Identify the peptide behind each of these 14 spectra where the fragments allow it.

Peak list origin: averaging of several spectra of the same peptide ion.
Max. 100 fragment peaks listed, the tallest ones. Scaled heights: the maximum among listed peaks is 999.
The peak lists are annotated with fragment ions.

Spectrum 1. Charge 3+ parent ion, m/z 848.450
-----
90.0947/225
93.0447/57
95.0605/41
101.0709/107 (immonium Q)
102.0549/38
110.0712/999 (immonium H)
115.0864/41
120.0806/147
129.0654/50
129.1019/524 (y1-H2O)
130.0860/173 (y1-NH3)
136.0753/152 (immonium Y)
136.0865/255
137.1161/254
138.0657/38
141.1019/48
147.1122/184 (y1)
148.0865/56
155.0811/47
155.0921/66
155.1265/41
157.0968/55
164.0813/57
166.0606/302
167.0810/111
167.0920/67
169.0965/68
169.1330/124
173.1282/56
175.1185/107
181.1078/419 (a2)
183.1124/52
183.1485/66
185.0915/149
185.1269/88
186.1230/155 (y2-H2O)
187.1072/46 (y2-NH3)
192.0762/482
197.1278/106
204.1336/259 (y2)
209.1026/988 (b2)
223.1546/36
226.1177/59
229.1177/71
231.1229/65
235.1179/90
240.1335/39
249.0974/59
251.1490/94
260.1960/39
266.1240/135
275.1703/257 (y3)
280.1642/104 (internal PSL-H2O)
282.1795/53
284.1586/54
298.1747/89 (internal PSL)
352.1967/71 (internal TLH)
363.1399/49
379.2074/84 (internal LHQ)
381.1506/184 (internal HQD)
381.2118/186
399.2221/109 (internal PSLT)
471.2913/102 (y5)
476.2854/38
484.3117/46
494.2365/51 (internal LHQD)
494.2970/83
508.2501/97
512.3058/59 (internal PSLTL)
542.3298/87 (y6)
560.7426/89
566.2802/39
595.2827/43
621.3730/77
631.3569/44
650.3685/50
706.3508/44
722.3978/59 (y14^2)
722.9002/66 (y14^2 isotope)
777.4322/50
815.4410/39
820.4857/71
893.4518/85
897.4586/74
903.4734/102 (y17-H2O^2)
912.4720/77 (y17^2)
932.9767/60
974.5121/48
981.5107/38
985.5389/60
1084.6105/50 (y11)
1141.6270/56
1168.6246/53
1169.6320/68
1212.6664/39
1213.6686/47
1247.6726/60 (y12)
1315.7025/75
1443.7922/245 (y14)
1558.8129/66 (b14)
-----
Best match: AHPSLTLHQDPVYVTRADAPVAGK [0.99]

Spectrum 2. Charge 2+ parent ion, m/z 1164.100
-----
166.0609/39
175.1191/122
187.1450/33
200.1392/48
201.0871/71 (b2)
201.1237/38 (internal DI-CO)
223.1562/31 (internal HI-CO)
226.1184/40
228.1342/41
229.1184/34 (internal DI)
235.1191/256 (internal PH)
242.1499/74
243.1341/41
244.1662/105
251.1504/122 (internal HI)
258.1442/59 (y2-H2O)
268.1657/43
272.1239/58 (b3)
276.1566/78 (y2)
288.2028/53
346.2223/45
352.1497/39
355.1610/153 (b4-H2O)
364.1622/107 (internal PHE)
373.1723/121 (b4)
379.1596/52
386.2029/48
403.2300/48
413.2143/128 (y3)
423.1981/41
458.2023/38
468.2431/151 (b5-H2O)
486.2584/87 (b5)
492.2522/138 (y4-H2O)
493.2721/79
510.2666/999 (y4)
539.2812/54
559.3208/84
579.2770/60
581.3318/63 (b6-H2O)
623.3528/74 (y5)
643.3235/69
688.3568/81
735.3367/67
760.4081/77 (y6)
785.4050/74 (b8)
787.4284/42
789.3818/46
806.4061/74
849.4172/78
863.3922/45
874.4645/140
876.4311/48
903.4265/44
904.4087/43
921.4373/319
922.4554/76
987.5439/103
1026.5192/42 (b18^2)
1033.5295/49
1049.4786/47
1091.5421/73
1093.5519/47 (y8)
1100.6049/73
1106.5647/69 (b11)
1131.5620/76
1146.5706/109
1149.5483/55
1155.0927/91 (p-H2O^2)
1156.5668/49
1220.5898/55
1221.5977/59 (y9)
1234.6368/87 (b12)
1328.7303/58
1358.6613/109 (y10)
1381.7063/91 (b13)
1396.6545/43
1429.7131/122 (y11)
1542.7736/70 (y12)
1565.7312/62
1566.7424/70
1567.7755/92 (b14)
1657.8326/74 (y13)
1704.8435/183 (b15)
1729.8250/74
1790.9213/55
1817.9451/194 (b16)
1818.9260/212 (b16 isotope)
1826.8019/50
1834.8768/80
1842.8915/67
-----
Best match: AEATILADIAHQFWHIPHEK [0.99]

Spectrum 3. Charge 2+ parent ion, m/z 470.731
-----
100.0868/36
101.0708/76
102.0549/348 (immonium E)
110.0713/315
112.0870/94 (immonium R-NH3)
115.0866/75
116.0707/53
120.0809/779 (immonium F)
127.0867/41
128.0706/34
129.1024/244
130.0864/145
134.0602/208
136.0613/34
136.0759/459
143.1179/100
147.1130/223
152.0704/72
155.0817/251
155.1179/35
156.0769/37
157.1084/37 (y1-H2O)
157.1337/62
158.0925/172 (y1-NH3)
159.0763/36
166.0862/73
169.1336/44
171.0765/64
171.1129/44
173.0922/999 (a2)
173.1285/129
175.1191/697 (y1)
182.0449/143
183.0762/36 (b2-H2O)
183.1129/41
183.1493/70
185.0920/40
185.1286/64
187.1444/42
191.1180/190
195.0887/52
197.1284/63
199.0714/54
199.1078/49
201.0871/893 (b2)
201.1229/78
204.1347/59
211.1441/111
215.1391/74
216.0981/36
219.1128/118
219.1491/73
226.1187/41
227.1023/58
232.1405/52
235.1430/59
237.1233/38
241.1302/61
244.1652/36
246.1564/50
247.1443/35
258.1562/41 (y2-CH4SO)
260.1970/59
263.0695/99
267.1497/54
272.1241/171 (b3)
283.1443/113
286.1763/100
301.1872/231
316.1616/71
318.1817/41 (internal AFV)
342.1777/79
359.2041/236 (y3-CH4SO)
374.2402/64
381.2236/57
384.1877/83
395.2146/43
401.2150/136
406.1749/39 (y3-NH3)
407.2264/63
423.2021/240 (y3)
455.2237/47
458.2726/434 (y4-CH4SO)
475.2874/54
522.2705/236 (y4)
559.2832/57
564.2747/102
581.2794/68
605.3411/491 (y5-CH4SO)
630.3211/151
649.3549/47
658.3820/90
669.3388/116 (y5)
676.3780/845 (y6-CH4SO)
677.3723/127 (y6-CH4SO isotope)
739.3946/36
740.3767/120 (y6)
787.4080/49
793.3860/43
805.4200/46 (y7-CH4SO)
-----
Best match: AEAFVTM(+15.99)R [0.99]

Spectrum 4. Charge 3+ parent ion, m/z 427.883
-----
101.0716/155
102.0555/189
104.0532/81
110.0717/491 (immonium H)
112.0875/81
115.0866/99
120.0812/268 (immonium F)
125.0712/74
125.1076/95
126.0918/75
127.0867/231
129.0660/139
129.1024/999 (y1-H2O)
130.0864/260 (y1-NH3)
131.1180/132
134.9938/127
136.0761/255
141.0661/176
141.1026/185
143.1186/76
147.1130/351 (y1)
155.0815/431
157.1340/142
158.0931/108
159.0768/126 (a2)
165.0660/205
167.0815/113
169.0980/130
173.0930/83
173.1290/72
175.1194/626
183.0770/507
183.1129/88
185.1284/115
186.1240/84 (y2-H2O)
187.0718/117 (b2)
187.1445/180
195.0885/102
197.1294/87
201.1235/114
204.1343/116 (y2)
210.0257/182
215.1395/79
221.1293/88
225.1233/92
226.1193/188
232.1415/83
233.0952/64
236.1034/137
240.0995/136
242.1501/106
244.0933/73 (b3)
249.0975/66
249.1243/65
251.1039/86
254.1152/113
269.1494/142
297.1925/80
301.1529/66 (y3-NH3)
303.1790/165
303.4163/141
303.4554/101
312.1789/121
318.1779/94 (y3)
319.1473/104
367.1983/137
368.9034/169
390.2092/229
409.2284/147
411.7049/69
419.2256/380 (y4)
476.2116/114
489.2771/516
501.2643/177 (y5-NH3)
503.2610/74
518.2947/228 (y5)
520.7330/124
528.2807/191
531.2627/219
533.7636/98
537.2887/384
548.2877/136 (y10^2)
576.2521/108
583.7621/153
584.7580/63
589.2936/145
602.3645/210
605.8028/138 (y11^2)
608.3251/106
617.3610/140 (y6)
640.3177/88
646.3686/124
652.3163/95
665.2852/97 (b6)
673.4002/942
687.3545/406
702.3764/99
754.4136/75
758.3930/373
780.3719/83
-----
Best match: ADGHFHVVTNGK [0.99]

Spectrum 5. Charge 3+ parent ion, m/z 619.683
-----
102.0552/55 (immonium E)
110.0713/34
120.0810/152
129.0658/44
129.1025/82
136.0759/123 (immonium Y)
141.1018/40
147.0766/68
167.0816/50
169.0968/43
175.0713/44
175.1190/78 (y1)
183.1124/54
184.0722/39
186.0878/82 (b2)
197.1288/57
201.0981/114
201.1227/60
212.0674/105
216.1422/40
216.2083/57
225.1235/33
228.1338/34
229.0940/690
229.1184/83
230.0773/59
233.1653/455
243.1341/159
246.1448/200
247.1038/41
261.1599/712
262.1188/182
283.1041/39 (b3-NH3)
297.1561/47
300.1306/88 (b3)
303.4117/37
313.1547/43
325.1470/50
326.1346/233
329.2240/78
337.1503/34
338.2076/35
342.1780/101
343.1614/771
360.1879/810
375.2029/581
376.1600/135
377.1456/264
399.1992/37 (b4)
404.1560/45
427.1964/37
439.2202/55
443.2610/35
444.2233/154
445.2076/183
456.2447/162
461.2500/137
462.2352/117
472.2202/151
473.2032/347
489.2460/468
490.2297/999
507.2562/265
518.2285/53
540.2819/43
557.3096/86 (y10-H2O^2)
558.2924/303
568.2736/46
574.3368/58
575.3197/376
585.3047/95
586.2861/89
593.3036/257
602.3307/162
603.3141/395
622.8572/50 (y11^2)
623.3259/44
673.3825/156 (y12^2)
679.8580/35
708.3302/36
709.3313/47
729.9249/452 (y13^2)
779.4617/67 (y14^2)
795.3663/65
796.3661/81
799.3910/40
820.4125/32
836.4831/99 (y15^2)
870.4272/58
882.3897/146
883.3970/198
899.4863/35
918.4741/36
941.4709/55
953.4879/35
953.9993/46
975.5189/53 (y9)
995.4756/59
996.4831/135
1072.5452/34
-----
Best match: ANNVLTLRPGVVVGYER [0.90]

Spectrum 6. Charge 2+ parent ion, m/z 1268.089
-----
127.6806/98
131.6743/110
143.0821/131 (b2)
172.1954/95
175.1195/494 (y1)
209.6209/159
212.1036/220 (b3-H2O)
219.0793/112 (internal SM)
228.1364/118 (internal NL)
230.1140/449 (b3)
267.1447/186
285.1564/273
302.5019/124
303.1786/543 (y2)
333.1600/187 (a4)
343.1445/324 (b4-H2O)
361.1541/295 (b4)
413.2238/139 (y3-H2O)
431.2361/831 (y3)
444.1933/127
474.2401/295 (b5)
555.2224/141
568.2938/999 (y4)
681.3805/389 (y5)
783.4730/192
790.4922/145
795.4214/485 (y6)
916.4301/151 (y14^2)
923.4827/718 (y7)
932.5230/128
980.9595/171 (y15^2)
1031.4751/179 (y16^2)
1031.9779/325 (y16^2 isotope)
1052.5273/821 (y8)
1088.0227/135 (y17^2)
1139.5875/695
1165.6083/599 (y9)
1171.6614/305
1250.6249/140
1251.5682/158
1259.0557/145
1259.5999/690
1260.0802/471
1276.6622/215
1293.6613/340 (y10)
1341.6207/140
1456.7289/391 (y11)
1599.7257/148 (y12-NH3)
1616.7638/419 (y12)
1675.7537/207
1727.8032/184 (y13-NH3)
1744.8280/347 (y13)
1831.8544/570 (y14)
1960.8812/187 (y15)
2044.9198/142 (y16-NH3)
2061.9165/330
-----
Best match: AASMITESQC(+57.02)YQLEQNLHQQR [0.99]

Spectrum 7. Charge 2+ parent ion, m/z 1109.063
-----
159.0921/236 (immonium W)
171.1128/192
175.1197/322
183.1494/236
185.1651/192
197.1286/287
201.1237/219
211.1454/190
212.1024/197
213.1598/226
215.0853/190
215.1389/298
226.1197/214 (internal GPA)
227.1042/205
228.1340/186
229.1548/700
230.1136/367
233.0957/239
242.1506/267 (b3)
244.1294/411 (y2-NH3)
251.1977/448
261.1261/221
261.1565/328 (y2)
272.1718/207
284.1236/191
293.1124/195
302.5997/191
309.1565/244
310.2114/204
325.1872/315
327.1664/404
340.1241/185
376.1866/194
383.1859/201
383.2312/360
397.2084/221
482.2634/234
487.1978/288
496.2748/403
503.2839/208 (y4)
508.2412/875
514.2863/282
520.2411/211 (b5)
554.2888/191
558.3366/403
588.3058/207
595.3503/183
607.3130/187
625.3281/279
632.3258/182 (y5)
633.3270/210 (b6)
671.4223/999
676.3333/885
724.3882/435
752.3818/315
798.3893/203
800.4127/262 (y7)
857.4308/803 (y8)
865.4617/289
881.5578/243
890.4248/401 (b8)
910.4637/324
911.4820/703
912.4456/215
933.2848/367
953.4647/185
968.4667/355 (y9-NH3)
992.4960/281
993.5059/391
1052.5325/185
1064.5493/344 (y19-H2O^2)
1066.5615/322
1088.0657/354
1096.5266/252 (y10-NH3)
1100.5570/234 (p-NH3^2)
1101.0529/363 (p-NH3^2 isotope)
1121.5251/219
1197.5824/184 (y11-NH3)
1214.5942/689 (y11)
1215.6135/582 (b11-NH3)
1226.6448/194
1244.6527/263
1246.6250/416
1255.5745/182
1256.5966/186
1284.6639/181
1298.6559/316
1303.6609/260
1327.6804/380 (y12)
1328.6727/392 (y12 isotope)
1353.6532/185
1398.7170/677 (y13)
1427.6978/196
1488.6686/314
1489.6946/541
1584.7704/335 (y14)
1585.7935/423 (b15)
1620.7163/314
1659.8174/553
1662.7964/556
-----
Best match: ALGYDLWALTQQGPAEELNK [0.99]

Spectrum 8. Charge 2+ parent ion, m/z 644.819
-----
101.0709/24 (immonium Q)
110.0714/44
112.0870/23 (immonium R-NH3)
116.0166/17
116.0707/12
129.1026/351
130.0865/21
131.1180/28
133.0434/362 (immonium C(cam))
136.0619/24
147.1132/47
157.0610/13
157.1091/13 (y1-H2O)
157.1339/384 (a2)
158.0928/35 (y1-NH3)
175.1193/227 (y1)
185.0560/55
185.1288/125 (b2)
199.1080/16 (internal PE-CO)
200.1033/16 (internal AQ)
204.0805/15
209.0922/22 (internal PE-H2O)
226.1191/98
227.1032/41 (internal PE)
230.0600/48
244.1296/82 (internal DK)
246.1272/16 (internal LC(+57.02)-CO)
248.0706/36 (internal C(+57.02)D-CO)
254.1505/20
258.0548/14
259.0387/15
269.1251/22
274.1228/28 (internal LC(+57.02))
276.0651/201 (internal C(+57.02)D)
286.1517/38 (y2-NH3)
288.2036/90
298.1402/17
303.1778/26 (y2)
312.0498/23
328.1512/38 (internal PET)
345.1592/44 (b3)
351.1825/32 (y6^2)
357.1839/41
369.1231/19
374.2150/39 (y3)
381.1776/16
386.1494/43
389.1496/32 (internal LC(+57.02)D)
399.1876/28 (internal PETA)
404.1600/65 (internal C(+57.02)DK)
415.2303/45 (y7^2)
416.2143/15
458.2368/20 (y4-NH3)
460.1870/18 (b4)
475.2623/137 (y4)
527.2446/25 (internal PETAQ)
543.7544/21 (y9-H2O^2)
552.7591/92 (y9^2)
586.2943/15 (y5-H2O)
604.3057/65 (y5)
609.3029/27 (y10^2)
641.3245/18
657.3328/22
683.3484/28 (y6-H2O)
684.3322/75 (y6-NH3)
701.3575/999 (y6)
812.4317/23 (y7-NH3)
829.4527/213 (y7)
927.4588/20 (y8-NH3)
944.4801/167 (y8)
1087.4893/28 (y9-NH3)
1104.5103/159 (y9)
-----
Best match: ALC(+57.02)DKPETAQR [0.99]

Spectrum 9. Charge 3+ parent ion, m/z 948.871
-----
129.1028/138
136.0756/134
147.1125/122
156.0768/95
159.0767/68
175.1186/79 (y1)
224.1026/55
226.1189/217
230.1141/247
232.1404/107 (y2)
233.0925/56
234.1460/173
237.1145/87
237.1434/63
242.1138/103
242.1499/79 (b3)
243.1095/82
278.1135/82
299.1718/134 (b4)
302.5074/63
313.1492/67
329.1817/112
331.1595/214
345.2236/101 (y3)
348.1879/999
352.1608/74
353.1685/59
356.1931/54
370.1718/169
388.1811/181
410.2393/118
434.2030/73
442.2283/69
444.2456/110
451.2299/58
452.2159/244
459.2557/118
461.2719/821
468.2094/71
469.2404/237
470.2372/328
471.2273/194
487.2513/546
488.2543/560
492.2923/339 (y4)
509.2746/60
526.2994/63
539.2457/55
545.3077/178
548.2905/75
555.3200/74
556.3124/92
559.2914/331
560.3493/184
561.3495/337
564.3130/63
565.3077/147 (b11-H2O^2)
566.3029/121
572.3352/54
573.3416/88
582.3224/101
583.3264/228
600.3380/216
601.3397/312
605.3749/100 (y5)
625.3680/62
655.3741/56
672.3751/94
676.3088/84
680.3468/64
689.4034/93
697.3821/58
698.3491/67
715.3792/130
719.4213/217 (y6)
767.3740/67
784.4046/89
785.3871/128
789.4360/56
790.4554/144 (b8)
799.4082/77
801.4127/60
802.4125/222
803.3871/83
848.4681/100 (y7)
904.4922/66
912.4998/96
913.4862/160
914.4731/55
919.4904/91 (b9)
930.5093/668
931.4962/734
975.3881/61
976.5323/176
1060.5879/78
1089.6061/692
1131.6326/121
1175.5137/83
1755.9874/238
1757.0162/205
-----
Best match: AGIGIIHQELN(+0.98)LIPQLTIAENIFLGR [0.90]

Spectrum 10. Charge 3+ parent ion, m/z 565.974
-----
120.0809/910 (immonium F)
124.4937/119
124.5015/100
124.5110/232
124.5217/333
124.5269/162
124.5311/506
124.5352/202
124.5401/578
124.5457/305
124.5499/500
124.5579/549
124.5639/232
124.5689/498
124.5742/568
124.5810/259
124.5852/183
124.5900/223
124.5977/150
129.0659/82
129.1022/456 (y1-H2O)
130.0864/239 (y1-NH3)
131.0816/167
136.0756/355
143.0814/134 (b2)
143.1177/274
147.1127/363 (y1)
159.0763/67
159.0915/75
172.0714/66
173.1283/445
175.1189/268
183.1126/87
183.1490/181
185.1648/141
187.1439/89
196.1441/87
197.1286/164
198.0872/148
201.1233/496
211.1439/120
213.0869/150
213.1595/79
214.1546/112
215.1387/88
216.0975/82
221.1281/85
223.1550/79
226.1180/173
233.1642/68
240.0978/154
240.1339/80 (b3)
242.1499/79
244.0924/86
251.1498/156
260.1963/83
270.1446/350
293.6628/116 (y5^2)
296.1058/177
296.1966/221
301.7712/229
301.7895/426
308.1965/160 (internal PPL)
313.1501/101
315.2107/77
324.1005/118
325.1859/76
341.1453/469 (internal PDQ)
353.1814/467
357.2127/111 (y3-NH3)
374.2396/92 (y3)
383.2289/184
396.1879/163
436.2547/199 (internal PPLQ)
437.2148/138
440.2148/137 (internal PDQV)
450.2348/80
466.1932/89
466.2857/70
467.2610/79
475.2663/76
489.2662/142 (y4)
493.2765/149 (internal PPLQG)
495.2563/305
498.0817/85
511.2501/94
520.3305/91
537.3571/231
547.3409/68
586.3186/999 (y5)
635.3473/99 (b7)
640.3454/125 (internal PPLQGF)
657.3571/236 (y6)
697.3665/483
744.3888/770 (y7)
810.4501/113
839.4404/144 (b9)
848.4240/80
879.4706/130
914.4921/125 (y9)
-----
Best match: AAPPLQGFGISAPDQVK [0.99]

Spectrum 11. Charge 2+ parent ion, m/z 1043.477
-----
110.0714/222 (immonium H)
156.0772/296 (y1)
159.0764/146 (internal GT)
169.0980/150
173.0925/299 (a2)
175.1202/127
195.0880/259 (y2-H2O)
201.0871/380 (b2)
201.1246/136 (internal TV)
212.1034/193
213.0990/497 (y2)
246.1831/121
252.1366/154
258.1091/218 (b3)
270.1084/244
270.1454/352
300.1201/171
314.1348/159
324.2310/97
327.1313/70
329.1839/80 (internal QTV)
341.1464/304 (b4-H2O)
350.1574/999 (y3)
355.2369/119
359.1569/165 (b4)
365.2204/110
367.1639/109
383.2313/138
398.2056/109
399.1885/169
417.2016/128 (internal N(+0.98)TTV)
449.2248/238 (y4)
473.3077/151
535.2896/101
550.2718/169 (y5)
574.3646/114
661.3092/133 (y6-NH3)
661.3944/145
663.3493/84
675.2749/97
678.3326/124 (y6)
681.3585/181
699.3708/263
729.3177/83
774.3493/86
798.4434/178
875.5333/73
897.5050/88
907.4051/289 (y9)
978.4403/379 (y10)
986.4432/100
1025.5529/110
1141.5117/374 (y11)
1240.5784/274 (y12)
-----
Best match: AEGTAN(+0.98)TTVVYAGGDQTVHGH [0.99]

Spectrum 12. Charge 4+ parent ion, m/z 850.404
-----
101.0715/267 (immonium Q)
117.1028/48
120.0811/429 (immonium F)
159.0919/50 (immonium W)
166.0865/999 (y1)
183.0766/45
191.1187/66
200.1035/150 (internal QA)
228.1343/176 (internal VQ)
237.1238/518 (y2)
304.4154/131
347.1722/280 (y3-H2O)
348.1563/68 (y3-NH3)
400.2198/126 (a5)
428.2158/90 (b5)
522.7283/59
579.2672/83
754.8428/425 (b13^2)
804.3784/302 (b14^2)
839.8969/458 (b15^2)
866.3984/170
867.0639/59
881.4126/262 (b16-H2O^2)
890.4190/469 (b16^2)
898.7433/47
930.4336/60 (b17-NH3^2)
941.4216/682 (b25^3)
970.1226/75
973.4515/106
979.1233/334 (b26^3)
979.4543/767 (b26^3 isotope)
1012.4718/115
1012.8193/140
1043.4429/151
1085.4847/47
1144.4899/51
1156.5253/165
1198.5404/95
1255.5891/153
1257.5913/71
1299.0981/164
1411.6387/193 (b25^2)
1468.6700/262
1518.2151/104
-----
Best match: AADGLWEEHRVEDVATPEGFDRDPELVQAF [0.90]

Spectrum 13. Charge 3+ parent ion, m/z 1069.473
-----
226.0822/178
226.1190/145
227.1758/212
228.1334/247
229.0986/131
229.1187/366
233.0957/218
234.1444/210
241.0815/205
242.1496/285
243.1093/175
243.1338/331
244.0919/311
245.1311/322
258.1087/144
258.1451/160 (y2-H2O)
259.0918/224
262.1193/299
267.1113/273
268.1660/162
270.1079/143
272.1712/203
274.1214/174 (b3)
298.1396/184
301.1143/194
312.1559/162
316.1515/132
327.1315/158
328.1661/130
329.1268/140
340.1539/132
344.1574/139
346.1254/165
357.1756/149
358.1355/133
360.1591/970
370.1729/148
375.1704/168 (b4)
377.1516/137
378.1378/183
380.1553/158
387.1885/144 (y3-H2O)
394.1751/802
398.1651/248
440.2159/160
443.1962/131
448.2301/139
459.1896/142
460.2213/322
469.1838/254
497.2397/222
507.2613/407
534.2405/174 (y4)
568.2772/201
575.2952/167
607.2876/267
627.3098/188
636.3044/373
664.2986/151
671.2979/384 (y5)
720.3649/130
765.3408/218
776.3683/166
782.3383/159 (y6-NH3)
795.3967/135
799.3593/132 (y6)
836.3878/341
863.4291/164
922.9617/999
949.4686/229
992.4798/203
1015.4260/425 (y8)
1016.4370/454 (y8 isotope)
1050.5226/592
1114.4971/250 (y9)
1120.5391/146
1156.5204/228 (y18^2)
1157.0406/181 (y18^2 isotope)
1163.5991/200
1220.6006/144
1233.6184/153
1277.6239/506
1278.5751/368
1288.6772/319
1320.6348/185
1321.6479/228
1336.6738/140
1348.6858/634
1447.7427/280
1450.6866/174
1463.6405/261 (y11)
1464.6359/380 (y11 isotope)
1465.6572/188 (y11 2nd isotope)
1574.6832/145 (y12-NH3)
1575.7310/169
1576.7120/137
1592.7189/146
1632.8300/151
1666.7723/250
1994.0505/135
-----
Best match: AAMTNQDYPTFN(+0.98)FLQWYVSEQHEEEK [0.80]; AAMTN(+0.98)QDYPTFNFLQWYVSEQHEEEK [0.10]

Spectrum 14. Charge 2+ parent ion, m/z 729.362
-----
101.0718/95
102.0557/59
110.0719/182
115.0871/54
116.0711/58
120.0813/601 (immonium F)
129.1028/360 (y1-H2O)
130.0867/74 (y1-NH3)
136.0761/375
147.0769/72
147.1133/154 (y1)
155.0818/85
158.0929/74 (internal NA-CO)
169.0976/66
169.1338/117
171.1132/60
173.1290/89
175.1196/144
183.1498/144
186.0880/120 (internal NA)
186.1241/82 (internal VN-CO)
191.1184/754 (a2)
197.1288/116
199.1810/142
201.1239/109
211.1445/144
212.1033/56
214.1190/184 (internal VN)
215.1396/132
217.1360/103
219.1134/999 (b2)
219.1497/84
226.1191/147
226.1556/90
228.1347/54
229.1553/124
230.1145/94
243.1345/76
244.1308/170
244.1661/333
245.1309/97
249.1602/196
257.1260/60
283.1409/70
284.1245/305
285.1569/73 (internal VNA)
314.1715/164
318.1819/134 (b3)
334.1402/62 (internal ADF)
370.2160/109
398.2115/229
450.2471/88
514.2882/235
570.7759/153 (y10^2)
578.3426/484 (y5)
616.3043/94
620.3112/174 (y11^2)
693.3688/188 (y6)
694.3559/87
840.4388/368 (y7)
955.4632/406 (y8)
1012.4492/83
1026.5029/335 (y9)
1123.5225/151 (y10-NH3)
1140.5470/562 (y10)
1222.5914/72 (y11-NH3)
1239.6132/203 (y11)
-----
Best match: AFVNADFDGFARK [0.99]

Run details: Species: Escherichia coli. Which fragmentation method? HCD.